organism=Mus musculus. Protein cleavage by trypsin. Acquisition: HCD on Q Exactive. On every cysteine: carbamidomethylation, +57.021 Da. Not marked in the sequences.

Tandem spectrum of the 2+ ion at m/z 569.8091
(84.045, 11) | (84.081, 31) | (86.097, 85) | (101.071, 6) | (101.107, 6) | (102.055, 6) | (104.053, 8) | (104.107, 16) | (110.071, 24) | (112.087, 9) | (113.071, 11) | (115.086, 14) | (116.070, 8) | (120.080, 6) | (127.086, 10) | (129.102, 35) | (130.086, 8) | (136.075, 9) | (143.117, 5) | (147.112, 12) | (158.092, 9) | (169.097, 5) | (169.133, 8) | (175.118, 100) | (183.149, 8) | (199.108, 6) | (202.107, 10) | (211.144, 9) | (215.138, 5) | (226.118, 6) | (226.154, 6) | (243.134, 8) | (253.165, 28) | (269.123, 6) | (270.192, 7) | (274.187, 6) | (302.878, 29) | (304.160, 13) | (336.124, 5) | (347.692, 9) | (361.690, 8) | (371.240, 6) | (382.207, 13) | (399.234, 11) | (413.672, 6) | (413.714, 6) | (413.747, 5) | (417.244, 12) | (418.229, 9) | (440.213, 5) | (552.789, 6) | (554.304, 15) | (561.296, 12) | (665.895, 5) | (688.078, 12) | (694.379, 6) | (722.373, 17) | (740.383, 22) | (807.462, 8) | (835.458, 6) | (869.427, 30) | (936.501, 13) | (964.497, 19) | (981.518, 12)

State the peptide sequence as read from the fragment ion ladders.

The precursor has m/z 569.8091 and charge 2+, which gives a neutral mass of 1137.604 Da.

Reading the y ions from the C-terminus, with water plus a proton (19.018) as the start:
y1 175.118: +156.100 = R
y2 304.160: +129.042 = E
y3 417.244: +113.084 = L/I
y4 554.304: +137.060 = H
y5 740.383: +186.079 = W
y6 869.427: +129.044 = E
From the final y ion to the full peptide (MH+): 269.18 = maybe L/I + R; order not shown

b series, reading in from the N-terminus, initial value a proton (1.007):
b2 270.192: +269.185 = maybe L/I + R; order not shown
b3 399.234: +129.042 = E
b5 722.373: +323.139 = maybe H + W; order not shown
b6 835.458: +113.085 = L/I
b7 964.497: +129.039 = E
The whole peptide (MH+ - H2O) lies 156.10 above the last b ion, matching R

From these steps alone: (269.185 Da)EWHLER. L = Leu or Ile.

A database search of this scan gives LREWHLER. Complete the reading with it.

The gap of 269.185 is LR, calculated 269.185.
The whole peptide comes to 1137.604 Da, against 1137.604 measured.

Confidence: 99%
Fragment matches: 175.118 (y1) | 304.160 (y2) | 417.244 (y3) | 554.304 (y4) | 740.383 (y5) | 869.427 (y6) | 270.192 (b2) | 399.234 (b3) | 722.373 (b5) | 361.690 (b5++) | 835.458 (b6) | 418.229 (b6++) | 964.497 (b7) | 158.092 (y1-NH3) | 253.165 (b2-NH3) | 382.207 (b3-NH3) | 371.240 (a3) | 694.379 (a5) | 807.462 (a6) | 936.501 (a7) | 561.296 (p-NH3++) | 215.138 (LE-CO internal) | 243.134 (LE internal) | 84.045 (imm. E-H2O) | 86.097 (imm. L/I) | 102.055 (imm. E) | 110.071 (imm. H) | 112.087 (imm. R-NH3)